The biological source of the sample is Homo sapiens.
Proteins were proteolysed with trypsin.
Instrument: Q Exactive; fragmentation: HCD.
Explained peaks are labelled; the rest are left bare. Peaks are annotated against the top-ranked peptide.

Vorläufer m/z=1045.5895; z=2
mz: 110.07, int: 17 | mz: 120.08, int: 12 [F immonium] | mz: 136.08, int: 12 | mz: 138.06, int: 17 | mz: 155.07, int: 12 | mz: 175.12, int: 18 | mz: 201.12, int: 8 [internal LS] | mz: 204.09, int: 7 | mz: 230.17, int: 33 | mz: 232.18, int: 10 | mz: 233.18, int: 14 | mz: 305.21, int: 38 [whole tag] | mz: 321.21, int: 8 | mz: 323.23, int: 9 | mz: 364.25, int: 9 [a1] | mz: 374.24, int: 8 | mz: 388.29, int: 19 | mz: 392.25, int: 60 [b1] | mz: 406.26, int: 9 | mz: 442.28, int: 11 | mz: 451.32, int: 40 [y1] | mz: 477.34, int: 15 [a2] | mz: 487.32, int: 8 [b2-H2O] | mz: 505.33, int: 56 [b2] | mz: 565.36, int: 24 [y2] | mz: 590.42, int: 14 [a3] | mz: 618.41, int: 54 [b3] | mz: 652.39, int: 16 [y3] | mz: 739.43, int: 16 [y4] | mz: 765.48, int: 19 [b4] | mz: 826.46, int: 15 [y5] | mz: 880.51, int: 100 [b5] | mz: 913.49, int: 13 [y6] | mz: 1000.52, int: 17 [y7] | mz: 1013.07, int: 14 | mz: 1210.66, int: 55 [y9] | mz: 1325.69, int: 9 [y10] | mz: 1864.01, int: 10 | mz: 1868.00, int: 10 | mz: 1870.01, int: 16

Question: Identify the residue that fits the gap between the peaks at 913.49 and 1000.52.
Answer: Gap: 87.03 | Match: serine (S) | Residue mass: 87.03

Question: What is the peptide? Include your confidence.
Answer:
  [+304.2071]-SLLFDPLSSSSSNK[+304.2071] (99%)

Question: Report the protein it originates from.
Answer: Aminopeptidase N (ANPEP, P15144), residues 366 to 379.

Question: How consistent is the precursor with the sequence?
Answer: Taking 1045.5849 as the calculated m/z, the error equals +4.4 ppm.